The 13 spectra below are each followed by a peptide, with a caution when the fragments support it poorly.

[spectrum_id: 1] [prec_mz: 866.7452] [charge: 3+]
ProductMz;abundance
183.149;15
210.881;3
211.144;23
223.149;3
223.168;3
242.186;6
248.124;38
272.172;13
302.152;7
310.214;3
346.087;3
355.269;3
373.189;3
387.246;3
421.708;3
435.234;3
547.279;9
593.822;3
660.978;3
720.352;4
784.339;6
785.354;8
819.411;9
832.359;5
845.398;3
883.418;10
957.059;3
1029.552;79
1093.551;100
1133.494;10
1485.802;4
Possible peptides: {"LGMIADKC(cam)DEWSVPLVAM(ox)MYPR": "low, 55%", "LGMIADKC(cam)DEWSVPLVAMM(ox)YPR": "very low, 35%"}
Positional isomers that this scan does not fully resolve.
Matched peaks for the first candidate: internal PL-CO at 183.149; internal PL at 211.144; y2 at 272.172; b3 at 302.152; internal VPL at 310.214; internal WSV at 373.189; y3 at 435.234; y9 2+ at 547.279; y6-CH4SO at 720.352; y6 at 784.339; y7-CH4SO at 819.411; y7 at 883.418; y9-CH4SO at 1029.552; y9 at 1093.551; b10 at 1133.494

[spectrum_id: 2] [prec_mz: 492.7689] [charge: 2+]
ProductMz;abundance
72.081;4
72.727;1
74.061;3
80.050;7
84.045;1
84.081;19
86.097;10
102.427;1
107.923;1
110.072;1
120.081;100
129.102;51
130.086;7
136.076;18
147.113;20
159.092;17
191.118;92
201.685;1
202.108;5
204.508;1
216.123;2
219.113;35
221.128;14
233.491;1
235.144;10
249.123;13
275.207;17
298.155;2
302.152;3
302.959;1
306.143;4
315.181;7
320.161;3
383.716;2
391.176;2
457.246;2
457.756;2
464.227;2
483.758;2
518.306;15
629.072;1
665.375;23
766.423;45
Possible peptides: {"AFTFGWKK": "high, 99%"}
Matched peaks: T immonium at 74.061; K-NH3 immonium at 84.081; F immonium at 120.081; y1-H2O at 129.102; y1-NH3 at 130.086; y1 at 147.113; W immonium at 159.092; a2 at 191.118; b2 at 219.113; internal FT-CO at 221.128; internal FT at 249.123; y2 at 275.207; b3-H2O at 302.152; internal TFG at 306.143; internal WK at 315.181; b3 at 320.161; y6 2+ at 383.716; internal FGW at 391.176; y7 2+ at 457.246; prec-H2O 2+ at 483.758; y4 at 518.306; y5 at 665.375; y6 at 766.423

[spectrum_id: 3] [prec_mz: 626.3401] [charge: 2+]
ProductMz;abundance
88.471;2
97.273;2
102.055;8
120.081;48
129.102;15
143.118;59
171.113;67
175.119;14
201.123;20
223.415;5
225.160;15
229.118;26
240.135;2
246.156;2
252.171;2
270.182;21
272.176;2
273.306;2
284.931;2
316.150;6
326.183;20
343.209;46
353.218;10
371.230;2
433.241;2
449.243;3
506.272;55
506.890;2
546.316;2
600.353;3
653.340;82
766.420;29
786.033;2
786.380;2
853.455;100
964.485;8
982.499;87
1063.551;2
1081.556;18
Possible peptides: {"GLVESLFYPAR": "high, 99%"}
Matched peaks: E immonium at 102.055; F immonium at 120.081; a2 at 143.118; b2 at 171.113; y1 at 175.119; internal SL at 201.123; internal VE at 229.118; y2 at 246.156; b3-H2O at 252.171; b3 at 270.182; internal VES at 316.150; y3-NH3 at 326.183; y3 at 343.209; y4 at 506.272; y5 at 653.340; y6 at 766.420; y7 at 853.455; y8-H2O at 964.485; y8 at 982.499; y9-H2O at 1063.551

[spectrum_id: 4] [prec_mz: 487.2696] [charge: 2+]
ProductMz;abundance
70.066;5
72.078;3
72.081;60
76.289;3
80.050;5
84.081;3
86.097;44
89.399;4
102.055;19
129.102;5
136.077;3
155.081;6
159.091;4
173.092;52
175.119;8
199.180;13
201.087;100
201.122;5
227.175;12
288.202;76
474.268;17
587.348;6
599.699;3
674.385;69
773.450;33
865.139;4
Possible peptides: {"AEVSLADIR": "high, 99%"}
Matched peaks: V immonium at 72.081; L/I immonium at 86.097; E immonium at 102.055; a2 at 173.092; y1 at 175.119; b2 at 201.087; internal SL at 201.122; y2 at 288.202; y4 at 474.268; y5 at 587.348; y6 at 674.385; y7 at 773.450

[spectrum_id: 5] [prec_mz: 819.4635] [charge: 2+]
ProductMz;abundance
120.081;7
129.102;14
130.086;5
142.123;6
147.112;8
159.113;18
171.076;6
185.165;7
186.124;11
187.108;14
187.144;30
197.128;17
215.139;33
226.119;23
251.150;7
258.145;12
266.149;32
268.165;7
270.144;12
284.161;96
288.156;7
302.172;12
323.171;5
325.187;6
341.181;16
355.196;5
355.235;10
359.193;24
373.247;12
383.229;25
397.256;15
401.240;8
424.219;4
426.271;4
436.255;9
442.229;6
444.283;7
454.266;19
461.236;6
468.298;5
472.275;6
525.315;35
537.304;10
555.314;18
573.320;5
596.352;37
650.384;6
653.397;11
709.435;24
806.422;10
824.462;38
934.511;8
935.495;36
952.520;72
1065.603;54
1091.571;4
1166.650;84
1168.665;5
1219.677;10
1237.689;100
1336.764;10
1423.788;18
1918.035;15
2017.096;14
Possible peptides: {"LTSVATIQDIAGALHK": "high, 99%"}
Matched peaks: y1-H2O at 129.102; y1-NH3 at 130.086; y1 at 147.112; internal SV-CO at 159.113; internal SV at 187.108; a2 at 187.144; b2-H2O at 197.128; b2 at 215.139; internal LH at 251.150; internal SVA at 258.145; internal TSV-H2O at 270.144; b3-H2O at 284.161; internal TSV at 288.156; b3 at 302.172; internal TSVA at 359.193; a4 at 373.247; b4-H2O at 383.229; y3 at 397.256; b4 at 401.240; a5 at 444.283; b5-H2O at 454.266; y4 at 468.298; b5 at 472.275; y5 at 525.315; b6-H2O at 555.314; b6 at 573.320; y6 at 596.352; y7 at 709.435; y8 at 824.462; y9-H2O at 934.511; y9-NH3 at 935.495; y9 at 952.520; y10 at 1065.603; y11 at 1166.650; y12-H2O at 1219.677; y12 at 1237.689; y13 at 1336.764; y14 at 1423.788

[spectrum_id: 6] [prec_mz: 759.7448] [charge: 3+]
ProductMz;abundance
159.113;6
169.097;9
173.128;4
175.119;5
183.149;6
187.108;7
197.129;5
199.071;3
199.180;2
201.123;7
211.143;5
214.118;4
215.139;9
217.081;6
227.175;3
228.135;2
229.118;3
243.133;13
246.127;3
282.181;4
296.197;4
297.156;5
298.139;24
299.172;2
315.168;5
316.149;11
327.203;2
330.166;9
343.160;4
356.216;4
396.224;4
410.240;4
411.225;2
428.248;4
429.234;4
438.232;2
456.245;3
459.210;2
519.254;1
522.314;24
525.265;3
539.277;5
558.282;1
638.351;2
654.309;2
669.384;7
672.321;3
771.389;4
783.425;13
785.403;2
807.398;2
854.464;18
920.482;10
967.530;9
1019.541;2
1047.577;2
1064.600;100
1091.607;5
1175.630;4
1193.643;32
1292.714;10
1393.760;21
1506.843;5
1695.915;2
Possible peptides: {"VSELEGGVITVEPLANFPHIR": "high, 99%"}
Matched peaks: a2 at 159.113; b2-H2O at 169.097; internal TV-CO at 173.128; y1 at 175.119; internal PL-CO at 183.149; b2 at 187.108; internal IT-H2O at 197.129; internal SE-H2O at 199.071; internal TV at 201.123; internal PL at 211.143; internal GGV at 214.118; internal IT at 215.139; internal SE at 217.081; internal VE at 229.118; internal EL at 243.133; internal PLA at 282.181; b3-H2O at 298.139; internal LAN at 299.172; b3 at 316.149; internal GGVI at 327.203; internal SEL at 330.166; internal EGGV at 343.160; internal PLAN at 396.224; b4-H2O at 411.225; b4 at 429.234; internal SELE at 459.210; y4 at 522.314; b5 at 558.282; y11-NH3 2+ at 638.351; b7-H2O at 654.309; y5 at 669.384; b7 at 672.321; b8 at 771.389; y6 at 783.425; y7 at 854.464; y9-NH3 at 1047.577; y9 at 1064.600; y10-H2O at 1175.630; y10 at 1193.643; y11 at 1292.714; y12 at 1393.760; y13 at 1506.843

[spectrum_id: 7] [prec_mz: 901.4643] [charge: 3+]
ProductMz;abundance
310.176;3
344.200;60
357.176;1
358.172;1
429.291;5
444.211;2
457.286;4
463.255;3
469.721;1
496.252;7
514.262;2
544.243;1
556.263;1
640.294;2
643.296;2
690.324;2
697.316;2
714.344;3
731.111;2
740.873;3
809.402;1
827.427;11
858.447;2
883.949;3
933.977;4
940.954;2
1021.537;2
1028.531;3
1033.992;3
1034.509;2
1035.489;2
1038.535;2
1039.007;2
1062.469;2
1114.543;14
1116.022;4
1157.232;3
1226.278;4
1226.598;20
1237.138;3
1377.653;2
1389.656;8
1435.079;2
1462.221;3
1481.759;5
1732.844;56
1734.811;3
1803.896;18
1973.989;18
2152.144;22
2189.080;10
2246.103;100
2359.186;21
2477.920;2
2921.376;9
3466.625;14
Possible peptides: {"MVLIGGGTGLAPFVSYSMHLHATQSK": "fairly high, 90%"}
Matched peaks: b3 at 344.200; a4 at 429.291; b4 at 457.286; y4 at 463.255; y14-H2O 2+ at 809.402; y22-H2O 2+ at 1114.543; y12 at 1389.656; y15 at 1732.844; y16 at 1803.896; y18 at 1973.989; y21 at 2189.080; y22 at 2246.103; y23 at 2359.186

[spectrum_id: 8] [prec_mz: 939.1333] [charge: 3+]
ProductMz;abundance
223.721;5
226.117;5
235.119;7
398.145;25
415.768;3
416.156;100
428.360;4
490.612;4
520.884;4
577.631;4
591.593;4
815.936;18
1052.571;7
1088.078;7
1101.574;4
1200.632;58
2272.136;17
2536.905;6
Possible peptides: {"DYHPQAC(cam)SIIPGVFEPIERDTSRK": "low, 60%"}
Matched peaks: internal PQ at 226.117; internal HP at 235.119; b3-H2O at 398.145; b3 at 416.156; y14 2+ at 815.936; y19 2+ at 1088.078; y21 2+ at 1200.632

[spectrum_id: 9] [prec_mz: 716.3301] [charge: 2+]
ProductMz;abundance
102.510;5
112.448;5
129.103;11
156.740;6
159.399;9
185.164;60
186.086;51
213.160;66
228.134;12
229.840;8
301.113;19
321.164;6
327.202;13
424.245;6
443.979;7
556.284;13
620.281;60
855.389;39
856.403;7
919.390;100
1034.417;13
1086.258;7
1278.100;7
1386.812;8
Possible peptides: {"VLNADPSDPM(ox)NSR": "fairly high, 90%"}
Matched peaks: a2 at 185.164; internal NA at 186.086; b2 at 213.160; internal LN at 228.134; internal NAD at 301.113; b3 at 327.202; y5-CH4SO at 556.284; y5 at 620.281; y8-CH4SO at 855.389; y8 at 919.390; y9 at 1034.417

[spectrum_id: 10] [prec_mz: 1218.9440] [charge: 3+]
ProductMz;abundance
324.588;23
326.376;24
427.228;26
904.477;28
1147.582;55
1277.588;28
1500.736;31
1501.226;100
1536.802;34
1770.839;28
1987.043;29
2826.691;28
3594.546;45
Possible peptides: {"GQLGALDAGSTGQLESALTDYAFQIKDGTLSAEQAK": "low, 60%"}
Matched peaks: b5 at 427.228; y9 at 904.477; y11 at 1147.582; y29 2+ at 1500.736; y29 2+ iso1 at 1501.226

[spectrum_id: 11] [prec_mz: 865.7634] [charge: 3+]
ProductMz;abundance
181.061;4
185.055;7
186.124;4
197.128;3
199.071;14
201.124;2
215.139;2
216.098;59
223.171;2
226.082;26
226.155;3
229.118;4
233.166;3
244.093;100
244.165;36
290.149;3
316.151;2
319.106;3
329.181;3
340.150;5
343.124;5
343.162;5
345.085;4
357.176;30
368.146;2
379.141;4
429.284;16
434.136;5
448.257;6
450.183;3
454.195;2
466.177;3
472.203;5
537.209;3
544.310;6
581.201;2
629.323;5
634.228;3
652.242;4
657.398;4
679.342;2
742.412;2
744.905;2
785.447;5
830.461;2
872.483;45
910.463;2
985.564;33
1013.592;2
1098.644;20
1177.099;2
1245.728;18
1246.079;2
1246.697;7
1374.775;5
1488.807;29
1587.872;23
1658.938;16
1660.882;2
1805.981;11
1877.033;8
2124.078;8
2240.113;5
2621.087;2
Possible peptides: {"NELDSC(cam)AFAVNEFLLSQLDGKPK": "high, 99%"}
Matched peaks: internal GK at 186.124; internal LS at 201.124; a2 at 216.098; b2-H2O at 226.082; y2-H2O at 226.155; internal LD at 229.118; b2 at 244.093; y2 at 244.165; internal AFA at 290.149; internal LDS at 316.151; internal SC(cam)A at 319.106; a3 at 329.181; b3-NH3 at 340.150; internal VNE at 343.162; b3 at 357.176; internal C(cam)AF at 379.141; y4 at 429.284; internal DSC(cam)A at 434.136; internal C(cam)AFA at 450.183; b4-H2O at 454.195; internal SC(cam)AF at 466.177; b4 at 472.203; y5 at 544.310; y6 at 657.398; y13 2+ at 744.905; y7 at 785.447; y8 at 872.483; y9 at 985.564; y10 at 1098.644; y11 at 1245.728; y12 at 1374.775; y13 at 1488.807; y14 at 1587.872; y16 at 1805.981; y17 at 1877.033; y19 at 2124.078

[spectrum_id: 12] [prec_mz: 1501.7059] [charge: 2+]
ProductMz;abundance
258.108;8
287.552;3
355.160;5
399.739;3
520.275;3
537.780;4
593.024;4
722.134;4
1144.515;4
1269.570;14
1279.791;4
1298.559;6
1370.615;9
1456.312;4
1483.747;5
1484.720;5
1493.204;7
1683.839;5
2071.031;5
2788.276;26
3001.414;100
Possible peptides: {"LTPEQFSEC(cam)LDKAITGC(cam)NMVYEIQR": "low, 60%"}
Matched peaks: internal PEQ at 355.160; y10 at 1269.570; y11 at 1370.615; prec-NH3 2+ at 1493.204; y23 at 2788.276

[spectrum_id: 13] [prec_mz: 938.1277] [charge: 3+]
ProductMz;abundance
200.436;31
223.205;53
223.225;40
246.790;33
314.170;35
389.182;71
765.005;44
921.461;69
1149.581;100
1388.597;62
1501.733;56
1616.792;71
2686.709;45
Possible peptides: {"ALEDSGADIVLNLISSGMDKSSAEYAR": "low, 60%"}
Matched peaks: b3 at 314.170; y17 2+ at 921.461; y13 at 1388.597

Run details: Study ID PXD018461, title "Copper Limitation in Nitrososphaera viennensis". The origin of the sample is Nitrososphaera viennensis EN76. The study examines how the soil ammonia-oxidizing archaeon Nitrososphaera viennensis responds to copper limitation induced by the chelator TETA. Transcriptomics compared copper-limited and copper-replete cultures. Proteomics covered only two copper-limited cultures harvested on day 13, with no control proteomes. The digestion used trypsin. Analysis was carried out on Q Exactive Plus. Processing: isotope clusters collapsed and converted to charge 1; other peaks left as measured.